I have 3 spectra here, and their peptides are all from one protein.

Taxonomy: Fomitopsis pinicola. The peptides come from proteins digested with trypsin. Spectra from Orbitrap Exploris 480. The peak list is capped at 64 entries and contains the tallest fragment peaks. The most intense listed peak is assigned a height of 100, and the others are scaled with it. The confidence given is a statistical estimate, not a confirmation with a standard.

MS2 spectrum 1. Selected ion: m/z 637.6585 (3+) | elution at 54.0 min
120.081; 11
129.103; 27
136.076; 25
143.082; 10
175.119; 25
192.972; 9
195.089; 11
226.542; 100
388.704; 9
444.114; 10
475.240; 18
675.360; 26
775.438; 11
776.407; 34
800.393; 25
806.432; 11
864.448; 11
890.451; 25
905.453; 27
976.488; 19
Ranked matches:
- YSKSDVLAAAETSLYHR (near certain)
Ion assignments: [(776.407, "y6"), (905.453, "y7"), (675.360, "y5"), (136.076, "Imm-Y"), (175.119, "y1"), (800.393, "b15^2"), (976.488, "y8"), (475.240, "y3"), (864.448, "b8"), (143.082, "int. AA"), (388.704, "y6^2")]

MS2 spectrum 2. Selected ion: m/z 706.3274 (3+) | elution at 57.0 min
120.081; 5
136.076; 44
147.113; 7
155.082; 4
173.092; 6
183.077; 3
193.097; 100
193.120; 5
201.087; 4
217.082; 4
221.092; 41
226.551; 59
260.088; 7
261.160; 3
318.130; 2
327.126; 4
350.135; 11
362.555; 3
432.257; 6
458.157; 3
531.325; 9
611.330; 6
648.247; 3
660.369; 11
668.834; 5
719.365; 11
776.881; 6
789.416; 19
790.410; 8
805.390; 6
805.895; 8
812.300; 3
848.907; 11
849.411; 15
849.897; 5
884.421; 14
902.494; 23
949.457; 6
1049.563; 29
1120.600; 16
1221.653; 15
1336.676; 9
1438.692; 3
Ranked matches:
- GYEASGDTDTAFLEEVREK (near certain)
Ion assignments: [(193.097, "a2"), (136.076, "Imm-Y"), (221.092, "b2"), (1049.563, "y8"), (902.494, "y7"), (789.416, "y6"), (1120.600, "y9"), (1221.653, "y10"), (849.411, "y15^2 iso1"), (884.421, "y16^2"), (660.369, "y5"), (719.365, "y12^2"), (350.135, "b3"), (848.907, "y15^2"), (1336.676, "y11"), (531.325, "y4"), (805.895, "y14^2 iso1"), (260.088, "int. SGD"), (147.113, "y1"), (776.881, "y13^2"), (805.390, "y14^2"), (173.092, "int. TA"), (432.257, "y3"), (611.330, "y10^2"), (120.081, "Imm-F"), (201.087, "int. EA"), (155.082, "int. TA-H2O"), (217.082, "int. DT"), (183.077, "int. EA-H2O"), (261.160, "int. FL"), (318.130, "int. TDT")]

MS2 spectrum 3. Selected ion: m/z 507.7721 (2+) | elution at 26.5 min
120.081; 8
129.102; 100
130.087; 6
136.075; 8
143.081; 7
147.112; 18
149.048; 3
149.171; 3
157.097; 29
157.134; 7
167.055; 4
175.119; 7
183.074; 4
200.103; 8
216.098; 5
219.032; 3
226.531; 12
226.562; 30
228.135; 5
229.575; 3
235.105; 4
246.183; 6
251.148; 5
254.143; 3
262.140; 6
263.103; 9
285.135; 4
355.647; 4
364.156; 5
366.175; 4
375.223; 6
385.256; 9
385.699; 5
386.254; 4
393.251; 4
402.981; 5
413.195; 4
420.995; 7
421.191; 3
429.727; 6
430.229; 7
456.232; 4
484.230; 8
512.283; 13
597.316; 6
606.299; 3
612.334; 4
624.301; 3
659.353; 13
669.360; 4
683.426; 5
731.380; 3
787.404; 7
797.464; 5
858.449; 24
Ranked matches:
- GVAQFHLDK (near certain)
Ion assignments: [(129.102, "a2"), (157.097, "b2"), (858.449, "y7"), (147.112, "y1"), (512.283, "y4"), (659.353, "y5"), (484.230, "int. AQFH"), (120.081, "Imm-F"), (200.103, "int. AQ"), (787.404, "y6"), (430.229, "y7^2 iso1"), (429.727, "y7^2"), (375.223, "y3"), (130.087, "y1-NH3"), (262.140, "y2"), (251.148, "int. HL"), (385.699, "y6-NH3^2"), (228.135, "b3"), (285.135, "int. FH"), (366.175, "int. HLD"), (413.195, "int. QFH")]

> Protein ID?
Uncharacterized protein (FOMPIDRAFT_124342, S8F960, Fomitopsis schrenkii).

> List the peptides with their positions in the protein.
GVAQFHLDK (527-535), GYEASGDTDTAFLEEVREK (581-599), YSKSDVLAAAETSLYHR (659-675).

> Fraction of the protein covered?
That is 45 of 842 residues, so 5%.